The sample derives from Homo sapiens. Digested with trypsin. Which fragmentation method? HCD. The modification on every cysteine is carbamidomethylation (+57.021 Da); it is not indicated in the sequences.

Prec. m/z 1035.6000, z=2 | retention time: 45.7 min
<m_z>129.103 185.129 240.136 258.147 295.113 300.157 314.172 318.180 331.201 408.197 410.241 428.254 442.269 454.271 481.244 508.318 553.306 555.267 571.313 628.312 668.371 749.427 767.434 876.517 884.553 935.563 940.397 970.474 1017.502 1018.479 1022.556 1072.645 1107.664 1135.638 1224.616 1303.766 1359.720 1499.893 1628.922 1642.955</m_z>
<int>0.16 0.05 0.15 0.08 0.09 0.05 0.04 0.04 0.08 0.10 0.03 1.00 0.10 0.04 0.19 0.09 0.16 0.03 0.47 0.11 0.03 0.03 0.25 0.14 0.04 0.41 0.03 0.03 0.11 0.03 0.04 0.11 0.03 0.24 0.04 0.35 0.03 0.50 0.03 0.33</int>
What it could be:
1. ALEKEPVPSALPPSLIPPSK	99%
PTMs: none
Calculated monoisotopic mass: 2069.1772 Da
Error: +4.0 ppm
Explained intensity: 79%
Observed mass: 2069.185 Da
Peak annotations: y1-H2O = 129.10 | b2 = 185.13 | int(EK-H2O) = 240.14 | int(EK) = 258.15 | b3 = 314.17 | y3 = 331.20 | y4-H2O = 410.24 | y4 = 428.25 | b4 = 442.27 | int(KEPV) = 454.27 | int(PPSLI) = 508.32 | b5-H2O = 553.31 | b5 = 571.31 | b6 = 668.37 | b7-H2O = 749.43 | b7 = 767.43 | y9 = 935.56 | b10 = 1022.56 | b11 = 1135.64 | y13 = 1303.77 | y15 = 1499.89 | y16 = 1628.92 | b16 = 1642.96